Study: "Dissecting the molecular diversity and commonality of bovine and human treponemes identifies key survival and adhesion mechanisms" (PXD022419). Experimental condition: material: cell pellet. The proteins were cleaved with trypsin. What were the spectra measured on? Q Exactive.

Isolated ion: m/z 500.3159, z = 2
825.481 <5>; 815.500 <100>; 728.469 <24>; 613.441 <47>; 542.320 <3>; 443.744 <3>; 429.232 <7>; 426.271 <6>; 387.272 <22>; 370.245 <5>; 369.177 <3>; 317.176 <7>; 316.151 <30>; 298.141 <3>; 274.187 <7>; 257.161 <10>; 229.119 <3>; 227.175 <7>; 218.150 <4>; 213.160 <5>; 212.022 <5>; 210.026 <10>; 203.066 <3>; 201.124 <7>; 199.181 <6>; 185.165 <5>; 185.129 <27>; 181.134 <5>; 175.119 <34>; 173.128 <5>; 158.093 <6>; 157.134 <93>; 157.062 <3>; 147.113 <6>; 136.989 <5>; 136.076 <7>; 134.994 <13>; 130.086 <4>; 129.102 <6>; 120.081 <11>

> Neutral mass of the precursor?
It is 998.617 Da, since (m/z − 1.00728) × 2 gives that value.

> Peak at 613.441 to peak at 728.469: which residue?
Observed 115.028, residue mass 115.027, matched to aspartate (D).

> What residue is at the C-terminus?
R = arginine.

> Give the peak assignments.
a2 at 157.134 | y1-NH3 at 158.093 | LS-CO internal at 173.128 | y1 at 175.119 | b2 at 185.129 | LV-CO internal at 185.165 | LI-CO internal at 199.181 | LS internal at 201.124 | SD internal at 203.066 | LV internal at 213.160 | LI internal at 227.175 | DL internal at 229.119 | y2-NH3 at 257.161 | y2 at 274.187 | LSD-H2O internal at 298.141 | LSD internal at 316.151 | b4-H2O at 369.177 | y3-NH3 at 370.245 | y3 at 387.272 | LSDL internal at 429.232 | y5 at 613.441 | y6 at 728.469 | y7 at 815.500

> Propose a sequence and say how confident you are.
1. ALSDLILVR (confidence 99%)

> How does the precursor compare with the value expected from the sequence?
Calc. m/z 500.3135, error +4.8 ppm.

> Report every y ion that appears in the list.
y1, y2, y3, y5, y6 and y7.

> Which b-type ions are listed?
b2.

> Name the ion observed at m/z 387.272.
m/z 387.272 is y3: the last 3 residues (LVR), charge 1+.